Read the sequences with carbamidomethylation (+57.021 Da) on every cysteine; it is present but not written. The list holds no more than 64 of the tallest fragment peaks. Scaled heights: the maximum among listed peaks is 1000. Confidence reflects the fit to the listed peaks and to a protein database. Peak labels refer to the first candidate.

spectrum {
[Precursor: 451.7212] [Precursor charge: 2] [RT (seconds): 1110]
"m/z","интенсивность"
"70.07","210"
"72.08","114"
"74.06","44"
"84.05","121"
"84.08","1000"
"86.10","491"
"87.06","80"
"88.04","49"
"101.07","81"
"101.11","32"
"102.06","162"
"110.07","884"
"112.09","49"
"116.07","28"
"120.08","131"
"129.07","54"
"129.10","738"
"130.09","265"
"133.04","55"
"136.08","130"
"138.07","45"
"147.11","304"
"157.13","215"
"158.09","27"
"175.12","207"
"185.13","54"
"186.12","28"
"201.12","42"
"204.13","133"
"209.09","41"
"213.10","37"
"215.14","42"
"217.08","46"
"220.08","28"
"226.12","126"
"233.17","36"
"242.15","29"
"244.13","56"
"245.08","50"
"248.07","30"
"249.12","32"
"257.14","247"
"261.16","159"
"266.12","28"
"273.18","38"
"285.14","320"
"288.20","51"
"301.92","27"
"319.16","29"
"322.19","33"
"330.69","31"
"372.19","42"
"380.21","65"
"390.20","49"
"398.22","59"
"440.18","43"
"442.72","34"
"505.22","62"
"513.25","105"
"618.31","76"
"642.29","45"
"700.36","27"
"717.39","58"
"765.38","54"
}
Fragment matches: 147.11 -> y1; 261.16 -> y2; 390.20 -> y3; 505.22 -> y4; 618.31 -> y5; 765.38 -> y6; 285.14 -> b2; 398.22 -> b3; 513.25 -> b4; 642.29 -> b5; 129.10 -> y1-H2O; 130.09 -> y1-NH3; 244.13 -> y2-NH3; 372.19 -> y3-H2O; 380.21 -> b3-H2O; 257.14 -> a2; 442.72 -> precursor-H2O^2+; 217.08 -> int. DE-CO; 245.08 -> int. DE; 84.05 -> imm. E-H2O; 84.08 -> imm. K-NH3; 86.10 -> imm. L/I; 87.06 -> imm. N; 88.04 -> imm. D; 101.11 -> imm. K; 102.06 -> imm. E; 110.07 -> imm. H; 120.08 -> imm. F
Putative peptide: HFIDENK
Posterior probability: 99%
Molecular formula: C40H59N11O13
Monoisotopic mass: 901.4294 Da
Precursor error: -1.7 ppm
Matched intensity: 72%
Backbone bonds with an ion: 6 of 6
Protein's organism: Homo sapiens
Precursor neutral mass: 901.428 Da

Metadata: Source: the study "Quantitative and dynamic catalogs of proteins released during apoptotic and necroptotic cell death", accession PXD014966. Taxonomy: Homo sapiens. Sample details: time: 7 h; method: label-free. Protein digestion was performed with trypsin. The method of fragmentation was HCD.